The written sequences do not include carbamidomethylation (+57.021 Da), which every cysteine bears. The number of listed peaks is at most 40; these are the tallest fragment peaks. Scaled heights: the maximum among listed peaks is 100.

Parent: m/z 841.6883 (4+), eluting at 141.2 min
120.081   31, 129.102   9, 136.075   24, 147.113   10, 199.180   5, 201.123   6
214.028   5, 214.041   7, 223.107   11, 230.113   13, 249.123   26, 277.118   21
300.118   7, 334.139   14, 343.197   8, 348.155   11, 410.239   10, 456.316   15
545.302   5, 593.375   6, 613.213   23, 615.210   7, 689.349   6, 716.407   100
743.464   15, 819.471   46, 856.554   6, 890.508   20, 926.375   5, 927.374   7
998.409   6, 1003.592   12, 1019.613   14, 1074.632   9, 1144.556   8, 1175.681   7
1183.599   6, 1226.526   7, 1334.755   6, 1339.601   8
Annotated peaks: 120.081 (Imm-F), 129.102 (y1-H2O), 136.075 (Imm-Y), 147.113 (y1), 201.123 (internal-VT), 249.123 (a2), 277.118 (b2), 334.139 (b3), 343.197 (internal-TIQ), 410.239 (y7++), 456.316 (y4), 593.375 (y5), 819.471 (y7), 890.508 (y8), 1003.592 (y9), 1074.632 (y10), 1175.681 (y11)
Suggested sequence: FEGFEVFTTRPDTIQGVTYTALAPEHPIVK
Assignment confidence: 90%
PTMs: none; Monoisotopic mass: 3362.7187 Da; Precursor mass error: +1.6 ppm; Explained intensity: 49%; Cleavages seen: 10 of 29; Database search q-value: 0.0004

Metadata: The sample: organism: microbial mat metagenome (Epsilon- and Gammaproteobacteria); material: filamentous microbial biofilm; setting: shallow-water marine gas vent, about 3 m depth; extract: total protein, Laemmli buffer and urea, in-gel trypsin digest; method: label-free nanoLC-MS/MS, C18, Q Exactive HF, data-dependent acquisition. Protein digestion was performed with trypsin.